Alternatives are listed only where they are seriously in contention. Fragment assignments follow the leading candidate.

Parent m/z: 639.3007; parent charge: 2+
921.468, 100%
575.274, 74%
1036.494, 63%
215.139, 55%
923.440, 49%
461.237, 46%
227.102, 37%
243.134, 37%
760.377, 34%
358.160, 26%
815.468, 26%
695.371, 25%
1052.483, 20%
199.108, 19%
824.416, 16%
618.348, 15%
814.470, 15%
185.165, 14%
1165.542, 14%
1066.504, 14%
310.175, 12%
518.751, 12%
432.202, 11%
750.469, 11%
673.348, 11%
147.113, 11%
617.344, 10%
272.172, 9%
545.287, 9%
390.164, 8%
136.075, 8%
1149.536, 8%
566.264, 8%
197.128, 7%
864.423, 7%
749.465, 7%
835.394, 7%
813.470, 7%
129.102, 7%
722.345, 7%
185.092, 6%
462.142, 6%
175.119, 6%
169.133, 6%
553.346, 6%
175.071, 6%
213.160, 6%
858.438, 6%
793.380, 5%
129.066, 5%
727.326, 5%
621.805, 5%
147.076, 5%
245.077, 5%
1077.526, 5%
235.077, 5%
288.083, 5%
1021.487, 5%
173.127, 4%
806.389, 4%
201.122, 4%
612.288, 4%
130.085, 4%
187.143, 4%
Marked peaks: y1 +R (175.119), y2 +P (272.172), y3 +C[Carbamidomethyl] (432.202), y4 +L (545.287), y5 +Q (673.348), y6 +S (760.377), y7 +Y (923.440), y8 +E (1052.483), y9 +P (1149.536), y9^2 (575.274), b2 +GA (129.066), y9-H2O^2 (566.264), internal-PEY (390.164), imm. Y (136.075)
Candidate: GAPEYSQLC[Carbamidomethyl]PR 0.99
Elemental formula: C54H84N16O18S; Mass error: -0.1 ppm; Matched intensity: 26%; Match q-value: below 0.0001
Probable co-eluting peptide: LEDPEGNTLYK/2 at m/z 639.81, with y1 (147.113), b2 (243.134), y2 (310.175), b3 (358.160), y6 (695.371), y7 (824.416), y8 (921.468), y9 (1036.494), y10 (1165.542)

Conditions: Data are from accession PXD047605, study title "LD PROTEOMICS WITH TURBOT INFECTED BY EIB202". The specimen is from Scophthalmus maximus. Conditions of this sample: material: liver lipid droplets; time: 48 hours post-injection; treatment: PBS injection (control). The peptides come from proteins digested with trypsin. MS2 spectra: HCD, acquired on Q Exactive HF.